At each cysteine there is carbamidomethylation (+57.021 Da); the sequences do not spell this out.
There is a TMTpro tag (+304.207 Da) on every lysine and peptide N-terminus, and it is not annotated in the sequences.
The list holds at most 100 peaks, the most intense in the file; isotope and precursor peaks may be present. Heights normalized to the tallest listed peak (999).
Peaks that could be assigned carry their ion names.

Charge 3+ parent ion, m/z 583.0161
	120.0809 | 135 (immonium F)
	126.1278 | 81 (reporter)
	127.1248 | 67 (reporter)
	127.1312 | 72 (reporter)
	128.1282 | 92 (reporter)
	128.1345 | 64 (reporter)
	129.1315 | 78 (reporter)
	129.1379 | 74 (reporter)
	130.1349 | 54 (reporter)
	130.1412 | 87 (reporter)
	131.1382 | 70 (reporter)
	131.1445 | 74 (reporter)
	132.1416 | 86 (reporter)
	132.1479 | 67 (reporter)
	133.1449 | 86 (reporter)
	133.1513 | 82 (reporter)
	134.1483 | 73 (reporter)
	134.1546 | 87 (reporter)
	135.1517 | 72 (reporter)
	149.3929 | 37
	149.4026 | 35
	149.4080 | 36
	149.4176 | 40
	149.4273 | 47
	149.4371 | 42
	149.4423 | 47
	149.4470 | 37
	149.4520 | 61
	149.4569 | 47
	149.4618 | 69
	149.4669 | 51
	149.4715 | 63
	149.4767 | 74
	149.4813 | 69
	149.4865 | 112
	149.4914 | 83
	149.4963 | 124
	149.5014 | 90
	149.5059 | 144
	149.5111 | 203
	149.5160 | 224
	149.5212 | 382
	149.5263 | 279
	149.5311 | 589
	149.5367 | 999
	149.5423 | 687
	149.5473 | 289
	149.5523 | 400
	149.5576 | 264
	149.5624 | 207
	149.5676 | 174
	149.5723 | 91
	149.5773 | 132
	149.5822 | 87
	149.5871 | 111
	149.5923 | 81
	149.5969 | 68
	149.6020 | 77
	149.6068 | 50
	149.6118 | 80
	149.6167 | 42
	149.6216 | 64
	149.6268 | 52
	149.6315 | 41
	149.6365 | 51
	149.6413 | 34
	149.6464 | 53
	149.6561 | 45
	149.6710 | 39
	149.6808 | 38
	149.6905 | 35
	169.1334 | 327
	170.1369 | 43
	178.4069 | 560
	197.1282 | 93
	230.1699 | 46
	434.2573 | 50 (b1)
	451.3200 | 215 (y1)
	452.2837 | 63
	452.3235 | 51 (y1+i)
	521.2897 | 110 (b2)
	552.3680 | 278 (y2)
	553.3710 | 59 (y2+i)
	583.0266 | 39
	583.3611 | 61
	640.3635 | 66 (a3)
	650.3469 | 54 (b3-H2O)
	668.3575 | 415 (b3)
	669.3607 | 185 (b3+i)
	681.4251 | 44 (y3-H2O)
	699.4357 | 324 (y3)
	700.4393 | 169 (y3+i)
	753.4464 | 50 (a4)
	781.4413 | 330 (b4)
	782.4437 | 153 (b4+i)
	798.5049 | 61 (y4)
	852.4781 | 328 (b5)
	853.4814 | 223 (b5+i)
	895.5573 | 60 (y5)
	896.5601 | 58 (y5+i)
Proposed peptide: ESFLAPVFTK [99%]
Precursor error: +3.0 ppm | Measured neutral mass: 1746.026 Da | Order not shown by the fragments: none

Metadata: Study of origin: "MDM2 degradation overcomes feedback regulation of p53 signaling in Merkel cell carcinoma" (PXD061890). Sampled organism(s): Homo sapiens. Proteolysis: trypsin. Which instrument and fragmentation? Orbitrap Fusion Lumos and HCD.